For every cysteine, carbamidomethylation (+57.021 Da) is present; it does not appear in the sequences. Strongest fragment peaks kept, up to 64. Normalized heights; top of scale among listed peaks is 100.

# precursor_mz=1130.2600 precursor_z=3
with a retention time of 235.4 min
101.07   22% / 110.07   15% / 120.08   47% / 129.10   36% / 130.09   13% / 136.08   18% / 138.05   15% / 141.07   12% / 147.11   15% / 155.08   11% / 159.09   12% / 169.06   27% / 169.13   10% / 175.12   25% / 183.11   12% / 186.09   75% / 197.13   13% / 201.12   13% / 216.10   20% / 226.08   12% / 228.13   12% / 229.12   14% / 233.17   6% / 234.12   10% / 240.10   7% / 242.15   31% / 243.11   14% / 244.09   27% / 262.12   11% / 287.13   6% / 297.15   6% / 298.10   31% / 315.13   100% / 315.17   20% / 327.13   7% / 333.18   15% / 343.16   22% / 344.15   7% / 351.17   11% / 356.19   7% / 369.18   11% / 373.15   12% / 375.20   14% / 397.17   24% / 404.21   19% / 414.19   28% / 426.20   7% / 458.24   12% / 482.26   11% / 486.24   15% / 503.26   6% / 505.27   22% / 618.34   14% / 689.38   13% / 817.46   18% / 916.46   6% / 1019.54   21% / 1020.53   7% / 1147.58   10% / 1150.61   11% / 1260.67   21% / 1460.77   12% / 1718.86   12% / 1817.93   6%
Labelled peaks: 147.11 is y1, 333.18 is y3, 404.21 is y4, 505.27 is y5, 618.34 is y6, 689.38 is y7, 817.46 is y8, 1019.54 is y10, 1147.58 is y11, 1260.67 is y12, 1718.86 is y16, 1817.93 is y17, 186.09 is b2, 315.13 is b3, 414.19 is b4, 916.46 is b8, 129.10 is y1-H2O, 130.09 is y1-NH3, 315.17 is y3-H2O, 458.24 is y9-NH3²⁺, 169.06 is b2-NH3, 298.10 is b3-NH3, 397.17 is b4-NH3, 287.13 is a3, 183.11 is int(SI-H2O), 201.12 is int(SI), 216.10 is int(QS), 226.08 is int(NE-H2O), 228.13 is int(QV), 229.12 is int(EV), 234.12 is int(NF-CO), 242.15 is int(LQ), 243.11 is int(QN), 244.09 is int(NE), 262.12 is int(NF), 343.16 is int(NEV), 344.15 is int(QSQ), 356.19 is int(LQN), 375.20 is int(NFL), 503.26 is int(LQNF), 101.07 is imm Q, 120.08 is imm F
Sequence: ANEVLQNFLQSQVVVEESILQSDKALTAGEK with an M+1 precursor
Confidence: high, 85%
Other possibilities: -
Theoretical neutral mass: 3386.7569 Da
Backbone bonds with an ion: 16 of 30
Precursor neutral mass: 3387.758 Da (M+1 peak)
Residues the ladder does not order: A1-N2, L5-F8, L9-V14, E16-I19, S22-D23, G29-E30

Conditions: Organism(s): Homo sapiens. Recorded for this sample: material: peripheral blood mononuclear cells; treatment: untreated control; extract: cytoplasmic proteins; method: LC-MS/MS, Q Exactive. The enzyme used for digestion was trypsin. The technique used to fragment the peptides was HCD.